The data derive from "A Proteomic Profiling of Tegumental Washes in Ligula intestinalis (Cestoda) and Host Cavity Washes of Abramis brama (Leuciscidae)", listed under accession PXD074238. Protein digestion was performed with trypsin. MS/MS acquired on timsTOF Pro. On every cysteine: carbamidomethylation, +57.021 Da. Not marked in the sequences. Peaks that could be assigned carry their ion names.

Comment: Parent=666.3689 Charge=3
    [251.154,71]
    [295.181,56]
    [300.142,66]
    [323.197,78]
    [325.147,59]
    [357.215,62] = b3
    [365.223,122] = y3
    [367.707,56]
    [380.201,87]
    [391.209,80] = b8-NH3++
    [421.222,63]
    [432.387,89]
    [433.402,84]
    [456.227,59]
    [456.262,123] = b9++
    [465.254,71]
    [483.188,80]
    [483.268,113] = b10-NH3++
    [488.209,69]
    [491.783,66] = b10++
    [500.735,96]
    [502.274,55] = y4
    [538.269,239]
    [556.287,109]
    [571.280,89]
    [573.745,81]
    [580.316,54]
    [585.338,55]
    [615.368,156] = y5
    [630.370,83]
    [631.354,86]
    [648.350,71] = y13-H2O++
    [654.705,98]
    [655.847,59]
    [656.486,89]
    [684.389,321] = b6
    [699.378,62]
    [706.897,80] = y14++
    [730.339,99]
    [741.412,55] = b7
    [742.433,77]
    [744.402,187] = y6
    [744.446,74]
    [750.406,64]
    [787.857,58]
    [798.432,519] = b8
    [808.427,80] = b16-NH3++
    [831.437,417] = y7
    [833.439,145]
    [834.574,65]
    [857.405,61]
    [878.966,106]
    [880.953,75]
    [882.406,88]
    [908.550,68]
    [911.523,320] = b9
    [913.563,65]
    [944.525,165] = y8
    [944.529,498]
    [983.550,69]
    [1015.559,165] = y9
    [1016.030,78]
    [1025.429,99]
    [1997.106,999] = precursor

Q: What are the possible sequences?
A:
1. KIDDLVGGLAALSELHAFK, probability 0.99